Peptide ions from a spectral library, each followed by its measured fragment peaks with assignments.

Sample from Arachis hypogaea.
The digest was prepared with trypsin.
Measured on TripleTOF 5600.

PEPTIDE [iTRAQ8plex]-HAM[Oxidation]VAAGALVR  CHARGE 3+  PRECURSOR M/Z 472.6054
[110.073,1.00] [H immonium] [136.079,0.09] [141.098,0.21] [142.098,0.09] [143.101,0.12] [145.100,0.16]
[147.110,0.17] [158.091,0.15] [y1-17] [159.107,0.09] [163.107,0.11] [175.118,0.38] [y1] [175.127,0.10]
[200.105,0.16] [201.184,0.37] [203.188,0.10] [207.643,0.14] [219.194,0.20] [221.195,0.10]
[257.155,0.51] [b2^2+] [271.140,0.15] [internal AAGA] [305.210,0.46] [intact tag] [313.186,0.12] [internal AGAL] [330.675,0.28] [b3^2+] [334.207,0.11]
[366.210,0.09] [380.207,0.10] [b4^2+] [414.282,0.11] [a1] [434.258,0.09] [442.258,0.15] [442.269,0.65] [b1]
[442.278,0.30] [451.318,0.14] [515.325,0.27] [y5] [586.360,0.39] [y6] [586.377,0.30] [657.401,0.45] [y7]
[657.436,0.23] [756.453,0.15] [756.472,0.12] [y8] [756.489,0.15]
Probability: 0.99